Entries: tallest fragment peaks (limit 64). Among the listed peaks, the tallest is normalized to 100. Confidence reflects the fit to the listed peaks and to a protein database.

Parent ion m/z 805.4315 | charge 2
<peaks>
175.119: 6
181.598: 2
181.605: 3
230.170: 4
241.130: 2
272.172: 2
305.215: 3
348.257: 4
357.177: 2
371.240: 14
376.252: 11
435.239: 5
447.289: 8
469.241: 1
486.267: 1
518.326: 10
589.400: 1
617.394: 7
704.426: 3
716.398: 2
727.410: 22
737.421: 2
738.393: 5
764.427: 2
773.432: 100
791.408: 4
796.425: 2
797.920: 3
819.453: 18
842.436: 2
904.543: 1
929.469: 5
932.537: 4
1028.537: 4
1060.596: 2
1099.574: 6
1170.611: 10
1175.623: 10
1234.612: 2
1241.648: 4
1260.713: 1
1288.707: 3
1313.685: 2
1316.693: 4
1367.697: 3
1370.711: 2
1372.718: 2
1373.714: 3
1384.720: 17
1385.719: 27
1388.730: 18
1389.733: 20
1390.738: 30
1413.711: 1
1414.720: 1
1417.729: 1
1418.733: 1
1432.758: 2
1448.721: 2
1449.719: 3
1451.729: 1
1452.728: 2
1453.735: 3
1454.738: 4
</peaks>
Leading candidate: (+304.21)-AAAVSDIQDLM(+15.99)R
Reliability: 0.99
Other candidates: n/a
PTMs: a TMTpro tag on the N-terminus and oxidation on M11; Elemental formula: C61[13C]7H117N17[15N]2O23S; Calculated monoisotopic mass: 1608.8466 Da; Share of listed intensity explained: 60%; Backbone bonds with an ion: 11 of 11; Protein match: 26S proteasome non-ATPase regulatory subunit 9 (Psmd9, Q9CR00); Protein positions: 17-28; Organism: Mus musculus; Measured neutral mass: 1608.848 Da; Order taken from the database: none
Assigned peaks: 773.432 -> p-CH4SO(2+) | 727.410 -> y6-CH4SO | 819.453 -> b6 | 371.240 -> y3-CH4SO | 376.252 -> b1 | 518.326 -> b3 | 1170.611 -> y11-CH4SO | 1175.623 -> b9 | 447.289 -> b2 | 617.394 -> b4 | 175.119 -> y1 | 1099.574 -> y10-CH4SO | 929.469 -> y8-CH4SO | 435.239 -> y3 | 1028.537 -> y9-CH4SO | 932.537 -> b7 | 348.257 -> a1 | 791.408 -> y6 | 305.215 -> cleaved tag | 1288.707 -> b10 | 704.426 -> b5 | 1060.596 -> b8 | 796.425 -> p-H2O(2+) | 357.177 -> internal DIQ | 842.436 -> y7-CH4SO | 1234.612 -> y11 | 589.400 -> a4 | 1260.713 -> a10 | 904.543 -> a7 | 1418.733 -> b11-H2O iso1 | 1417.729 -> b11-H2O | 486.267 -> y4-CH4SO

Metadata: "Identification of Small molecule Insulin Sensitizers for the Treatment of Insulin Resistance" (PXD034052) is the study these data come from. Species sampled: Mus musculus. Reduction, alkylation, SP3 cleanup, trypsin/Lys-C digestion, TMTpro-16plex labelling, pooling, basic pH reverse-phase fractionation (24 fractions, 12 analysed), stage-tip desalting, LC-MS/MS on Orbitrap Eclipse. Experimental condition: multiplex: pooled TMTpro-16plex channels of mixed experimental conditions. The protein sample was treated with trypsin for digestion. Spectra from Orbitrap Eclipse, fragmentation method HCD.